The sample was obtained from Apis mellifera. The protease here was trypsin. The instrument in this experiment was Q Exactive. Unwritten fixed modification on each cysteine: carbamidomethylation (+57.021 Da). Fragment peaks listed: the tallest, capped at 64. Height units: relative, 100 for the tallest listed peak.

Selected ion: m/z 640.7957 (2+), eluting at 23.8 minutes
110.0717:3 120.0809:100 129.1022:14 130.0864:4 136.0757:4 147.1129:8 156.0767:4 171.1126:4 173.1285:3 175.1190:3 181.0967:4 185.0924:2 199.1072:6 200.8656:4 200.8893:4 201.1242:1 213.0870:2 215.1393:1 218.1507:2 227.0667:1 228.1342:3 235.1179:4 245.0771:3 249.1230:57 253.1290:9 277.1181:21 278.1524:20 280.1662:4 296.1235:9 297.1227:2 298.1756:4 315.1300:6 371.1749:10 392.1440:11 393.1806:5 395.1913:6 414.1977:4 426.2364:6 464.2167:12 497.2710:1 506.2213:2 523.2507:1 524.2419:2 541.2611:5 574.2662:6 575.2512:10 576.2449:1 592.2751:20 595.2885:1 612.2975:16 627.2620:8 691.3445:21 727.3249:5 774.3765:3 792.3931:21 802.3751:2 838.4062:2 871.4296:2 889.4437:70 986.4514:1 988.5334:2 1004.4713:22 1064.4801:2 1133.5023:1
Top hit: FEDPTVQADMK
Confidence in the match: 0.99
Modifications: none; Chemical formula: C55H85N13O20S; Error: +1.1 ppm; Share of listed intensity explained: 84%; Protein's organism: Apis mellifera; Order not shown by the fragments: F1-E2
Matched peaks:
  120.0809 imm. F
  129.1022 y1-H2O
  130.0864 y1-NH3
  147.1129 y1
  171.1126 internal PT-CO
  173.1285 internal TV-CO
  181.0967 internal PT-H2O
  185.0924 internal DP-CO
  199.1072 internal PT
  201.1242 internal TV
  213.0870 internal DP
  227.0667 internal ED-H2O
  228.1342 internal VQ
  245.0771 internal ED
  249.1230 a2
  277.1181 b2
  278.1524 y2
  280.1662 internal PTV-H2O
  298.1756 internal PTV
  315.1300 internal QAD
  392.1440 b3
  393.1806 y3
  414.1977 internal VQAD
  426.2364 internal PTVQ
  464.2167 y4
  497.2710 internal PTVQA
  574.2662 y5-H2O
  575.2512 y5-NH3
  592.2751 y5
  612.2975 internal PTVQAD
  691.3445 y6
  774.3765 y7-H2O
  792.3931 y7
  871.4296 y8-H2O
  889.4437 y8
  986.4514 y9-H2O
  1004.4713 y9